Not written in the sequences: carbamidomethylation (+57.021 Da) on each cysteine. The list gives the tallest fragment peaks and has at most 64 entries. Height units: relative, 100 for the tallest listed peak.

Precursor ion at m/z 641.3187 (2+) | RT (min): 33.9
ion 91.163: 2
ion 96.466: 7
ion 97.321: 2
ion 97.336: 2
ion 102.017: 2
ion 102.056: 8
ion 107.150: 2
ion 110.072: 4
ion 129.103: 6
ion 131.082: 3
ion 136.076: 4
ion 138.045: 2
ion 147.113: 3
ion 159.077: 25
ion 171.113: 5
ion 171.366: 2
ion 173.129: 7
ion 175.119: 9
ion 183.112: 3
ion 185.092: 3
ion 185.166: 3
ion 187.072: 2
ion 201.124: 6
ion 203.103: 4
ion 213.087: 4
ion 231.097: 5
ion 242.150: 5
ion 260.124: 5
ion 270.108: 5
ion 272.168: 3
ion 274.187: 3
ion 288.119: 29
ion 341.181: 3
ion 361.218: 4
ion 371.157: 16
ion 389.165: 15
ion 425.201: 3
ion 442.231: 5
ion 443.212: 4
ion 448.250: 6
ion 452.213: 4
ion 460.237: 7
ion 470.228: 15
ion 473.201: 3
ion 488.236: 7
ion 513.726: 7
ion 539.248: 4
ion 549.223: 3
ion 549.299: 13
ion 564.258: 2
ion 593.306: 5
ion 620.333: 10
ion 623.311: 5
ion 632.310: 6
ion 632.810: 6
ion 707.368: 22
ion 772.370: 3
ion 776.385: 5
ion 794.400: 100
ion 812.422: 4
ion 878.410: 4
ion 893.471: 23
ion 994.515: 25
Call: TGETVSSATSSVR
How sure: very strong
Mods: none
Species: Pristionchus pacificus
Observed mass: 1280.623 Da
Fragment ions: 175.12 is y1, 274.19 is y2, 361.22 is y3, 448.25 is y4, 549.30 is y5, 620.33 is y6, 707.37 is y7, 794.40 is y8, 893.47 is y9, 994.52 is y10, 159.08 is b2, 288.12 is b3, 389.17 is b4, 488.24 is b5, 776.39 is y8-H2O, 270.11 is b3-H2O, 371.16 is b4-H2O, 470.23 is b5-H2O, 131.08 is a2, 260.12 is a3, 460.24 is a5, 632.31 is parent-H2O++, 632.81 is parent-NH3++, 173.13 is TV-CO internal, 183.11 is TV-H2O internal, 187.07 is GE internal, 201.12 is TV internal, 203.10 is ET-CO internal, 213.09 is ET-H2O internal, 231.10 is ET internal, 102.06 is immonium E

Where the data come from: Species in the dataset: Caenorhabditis briggsae and Pristionchus pacificus. Experimental condition: material: whole animals (gravid adults); genotype: wild type; treatment: IgG control (rabbit IgG); time: adult; extract: immunoprecipitation. Digestion enzyme: trypsin. These are HCD spectra acquired on Q Exactive Plus.